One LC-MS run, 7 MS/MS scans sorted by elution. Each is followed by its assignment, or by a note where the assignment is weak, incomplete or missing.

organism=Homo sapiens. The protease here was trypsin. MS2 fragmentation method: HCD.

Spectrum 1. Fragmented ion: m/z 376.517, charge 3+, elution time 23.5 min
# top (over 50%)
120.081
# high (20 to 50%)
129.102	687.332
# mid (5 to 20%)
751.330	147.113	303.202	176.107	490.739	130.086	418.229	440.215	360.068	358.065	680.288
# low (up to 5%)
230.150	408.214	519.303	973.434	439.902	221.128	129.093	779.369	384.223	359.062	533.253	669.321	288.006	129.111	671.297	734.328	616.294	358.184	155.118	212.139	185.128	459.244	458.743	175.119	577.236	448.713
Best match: FTKAM(ox)DDGVK
Match confidence: 0.99
Chemical formula: C48H78N12O17S | Explained intensity: 82%
Assignments:
147.113	y1
303.202	y3
418.229	y4
533.253	y5
680.288	y6
751.330	y7
440.215	y8²⁺
490.739	y9²⁺
129.102	y1-H2O
130.086	y1-NH3
616.294	y6-CH4SO
687.332	y7-CH4SO
408.214	y8-CH4SO²⁺
458.743	y9-CH4SO²⁺
221.128	a2
212.139	int(TK-H2O)
230.150	int(TK)
120.081	immonium F
459.244	y9-CH4SO²⁺ iso1

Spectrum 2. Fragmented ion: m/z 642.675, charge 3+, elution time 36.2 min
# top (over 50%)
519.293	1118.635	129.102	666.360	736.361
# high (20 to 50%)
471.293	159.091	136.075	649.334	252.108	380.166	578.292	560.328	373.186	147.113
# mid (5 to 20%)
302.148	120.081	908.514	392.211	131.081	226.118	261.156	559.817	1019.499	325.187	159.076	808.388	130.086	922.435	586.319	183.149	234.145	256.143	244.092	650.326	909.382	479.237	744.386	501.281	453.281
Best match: ASSSSM(ox)KIPLNKFPGFAK
Match confidence: 0.90
Chemical formula: C87H140N22O25S | Explained intensity: 52%
Assignments:
147.113	y1
519.293	y5
666.360	y6
1118.635	y10
559.817	y10²⁺
159.076	b2
808.388	b8
129.102	y1-H2O
130.086	y1-NH3
649.334	y6-NH3
744.386	b14-NH3²⁺
131.081	a2
302.148	int(FPG)
325.187	int(PLN)
373.186	int(PGFA)
453.281	int(PLNK)
120.081	immonium F
Apparently also in the isolation window: NHQVGSGNDPWSAWSASK/3 at m/z 643.29, with y2 234.145, b2 252.108, b3 380.166, b4 479.237, y5 578.292, y7 736.361, b9 909.382, y8 922.435, y9 1019.499

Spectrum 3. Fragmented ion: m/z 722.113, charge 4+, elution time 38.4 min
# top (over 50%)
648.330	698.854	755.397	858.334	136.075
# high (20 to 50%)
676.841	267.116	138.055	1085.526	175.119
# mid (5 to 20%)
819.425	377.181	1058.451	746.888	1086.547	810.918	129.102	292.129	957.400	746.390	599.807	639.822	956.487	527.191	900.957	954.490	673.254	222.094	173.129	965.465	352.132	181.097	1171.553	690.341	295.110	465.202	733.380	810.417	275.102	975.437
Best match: MYGLKSYIEYQLTPTNTNRSVNHR
Match confidence: 0.90
Chemical formula: C126H197N37O39S | Explained intensity: 65%
Assignments:
175.119	y1
599.807	y10²⁺
648.330	y11²⁺
698.854	y12²⁺
755.397	y13²⁺
819.425	y14²⁺
900.957	y15²⁺
295.110	b2
352.132	b3
956.487	b8
1085.526	b9
639.822	y11-NH3²⁺
690.341	y12-NH3²⁺
746.390	y13-H2O²⁺
746.888	y13-NH3²⁺
810.417	y14-H2O²⁺
810.918	y14-NH3²⁺
267.116	a2
292.129	int(YQ)
136.075	immonium Y

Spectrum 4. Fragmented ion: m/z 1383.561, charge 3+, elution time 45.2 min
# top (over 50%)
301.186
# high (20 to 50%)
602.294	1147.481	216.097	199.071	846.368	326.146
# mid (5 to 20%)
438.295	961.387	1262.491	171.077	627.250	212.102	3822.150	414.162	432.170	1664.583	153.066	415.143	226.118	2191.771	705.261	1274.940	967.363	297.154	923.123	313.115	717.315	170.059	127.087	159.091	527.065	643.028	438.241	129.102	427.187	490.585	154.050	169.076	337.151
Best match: NTN(deam)TPNNWDTAFGHPQAYQGPATGDDDDWDEDWDGPK
Match confidence: 0.65
Other contenders: N(deam)TNTPNNWDTAFGHPQAYQGPATGDDDDWDEDWDGPK (0.20)
The doubt is over which residue is modified.
Assignments (best match):
301.186	y3
602.294	y5
717.315	y6
846.368	y7
961.387	y8
1147.481	y9
1262.491	y10
1664.583	y14
967.363	y17²⁺
216.097	b2
432.170	b4
129.102	y1-H2O
199.071	b2-NH3
313.115	b3-H2O
414.162	b4-H2O
415.143	b4-NH3
212.102	int(PN)
226.118	int(PQ)
297.154	int(PQA)
326.146	int(PNN)
627.250	int(PNNWD)
159.091	immonium W

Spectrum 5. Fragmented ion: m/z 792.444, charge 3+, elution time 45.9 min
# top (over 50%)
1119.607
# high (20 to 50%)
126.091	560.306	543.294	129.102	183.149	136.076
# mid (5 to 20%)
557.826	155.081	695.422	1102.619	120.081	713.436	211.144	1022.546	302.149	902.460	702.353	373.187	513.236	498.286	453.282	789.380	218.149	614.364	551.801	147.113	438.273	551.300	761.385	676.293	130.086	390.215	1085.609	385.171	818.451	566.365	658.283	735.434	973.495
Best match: IPLNKFPGFAK(carb)PGTEQYLLAK
Match confidence: 0.99
Chemical formula: C113H175N27O29 | Explained intensity: 68%
Assignments:
147.113	y1
218.149	y2
735.434	y6
1022.546	y9
1119.607	y10
560.306	y10²⁺
211.144	b2
438.273	b4
566.365	b5
713.436	b6
1085.609	b10
129.102	y1-H2O
130.086	y1-NH3
551.300	y10-H2O²⁺
551.801	y10-NH3²⁺
695.422	b6-H2O
183.149	a2
155.081	int(PG)
302.149	int(FPG)
373.187	int(PGFA)
385.171	int(PGTE)
390.215	int(NKF)
453.282	int(PLNK)
676.293	int(PGTEQY)
120.081	immonium F
136.076	immonium Y

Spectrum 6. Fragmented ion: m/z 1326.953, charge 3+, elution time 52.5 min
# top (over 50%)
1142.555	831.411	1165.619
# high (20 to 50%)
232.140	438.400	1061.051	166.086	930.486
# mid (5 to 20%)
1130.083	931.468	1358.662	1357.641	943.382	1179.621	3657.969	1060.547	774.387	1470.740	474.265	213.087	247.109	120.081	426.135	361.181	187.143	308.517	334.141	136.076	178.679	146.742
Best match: VMYDFAAEPGNNELTVN(deam)EGEIITITNPDVGGGWLEGR
Match confidence: 0.30
Other contenders: VMYDFAAEPGNN(deam)ELTVNEGEIITITNPDVGGGWLEGR (0.30); VMYDFAAEPGN(deam)NELTVNEGEIITITNPDVGGGWLEGR (0.25)
The doubt is over which residue is modified.
Assignments (best match):
232.140	y2
361.181	y3
474.265	y4
774.387	y7
831.411	y8
930.486	y9
1142.555	y11
1357.641	y13
1470.740	y14
213.087	int(PD)
334.141	int(DFA)
120.081	immonium F
136.076	immonium Y

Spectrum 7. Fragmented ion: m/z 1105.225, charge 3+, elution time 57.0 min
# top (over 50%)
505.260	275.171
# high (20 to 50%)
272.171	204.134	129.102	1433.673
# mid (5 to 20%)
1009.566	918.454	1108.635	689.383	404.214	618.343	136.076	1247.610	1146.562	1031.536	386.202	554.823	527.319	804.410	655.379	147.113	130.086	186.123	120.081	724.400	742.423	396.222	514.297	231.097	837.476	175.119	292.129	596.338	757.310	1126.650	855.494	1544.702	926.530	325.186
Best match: (ac)-IGKALQSLATVFSSSGYQGETDLNDAITEAGK
Match confidence: 0.65
Other contenders: IGK(ac)ALQSLATVFSSSGYQGETDLNDAITEAGK (0.25)
The doubt is over which residue is modified.
Assignments (best match):
147.113	y1
204.134	y2
275.171	y3
404.214	y4
505.260	y5
618.343	y6
689.383	y7
804.410	y8
918.454	y9
1031.536	y10
1146.562	y11
1247.610	y12
1433.673	y14
129.102	y1-H2O
130.086	y1-NH3
186.123	y2-H2O
386.202	y4-H2O
1544.702	y15-NH3
231.097	int(ET)
292.129	int(YQ)
120.081	immonium F
136.076	immonium Y